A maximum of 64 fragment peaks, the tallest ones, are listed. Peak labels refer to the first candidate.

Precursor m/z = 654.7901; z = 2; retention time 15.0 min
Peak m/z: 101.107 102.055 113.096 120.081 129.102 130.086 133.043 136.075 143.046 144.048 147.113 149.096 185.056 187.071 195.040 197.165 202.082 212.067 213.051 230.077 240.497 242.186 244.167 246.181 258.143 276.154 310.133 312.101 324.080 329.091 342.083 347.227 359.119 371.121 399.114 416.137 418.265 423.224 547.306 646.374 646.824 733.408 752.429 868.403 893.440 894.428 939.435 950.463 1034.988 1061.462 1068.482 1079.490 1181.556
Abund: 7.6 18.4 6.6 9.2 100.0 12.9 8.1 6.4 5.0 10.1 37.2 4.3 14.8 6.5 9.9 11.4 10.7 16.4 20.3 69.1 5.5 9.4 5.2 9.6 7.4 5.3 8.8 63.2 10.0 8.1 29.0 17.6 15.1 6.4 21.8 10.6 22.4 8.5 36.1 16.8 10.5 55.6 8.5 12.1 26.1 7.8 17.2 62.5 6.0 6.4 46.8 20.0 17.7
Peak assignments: Imm-K 101.107, Imm-E 102.055, y1-H2O 129.102, y1-NH3 130.086, Imm-C(cam) 133.043, y1 147.113, internal EG 187.071, a2 202.082, b2-H2O 212.067, b2-NH3 213.051, b2 230.077, y2 246.181, y3 347.227, b3 359.119, b4-NH3 399.114, b4 416.137, y4 418.265, y5 547.306, y6 646.374, y7 733.408, y8 893.440, y9 950.463, y10 1079.490
Candidate peptides:
- DNEGC[Carbamidomethyl]SVEATVK [firm]
Mods: carbamidomethylation on C5
Chemical formula: C51H85N15O23S
Calculated monoisotopic mass: 1307.5663 Da
Precursor mass error: -0.5 ppm
Explained intensity: 62%
Bonds covered: 10 of 11
Protein: Filamin-A (Flna, Q8BTM8)
Precursor neutral mass: 1307.566 Da
Order taken from the database: D1-N2

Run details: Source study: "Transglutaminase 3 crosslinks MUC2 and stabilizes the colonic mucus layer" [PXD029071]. Species: Mus musculus. The study asks whether transglutaminase 3 (TGM3) cross-links the MUC2 mucin and stabilizes the colonic mucus layer. Colonic mucus from wild-type and Tgm3 knockout mice was separated by composite agarose-PAGE, and MUC2 bands were excised and analysed by LC-MS/MS to characterise the mucin. Sample details: strain: C57BL/6N; material: colonic mucus, MUC2 gel band; genotype: wild type. Protease used: trypsin. Mass spectrometer used: Q Exactive HF.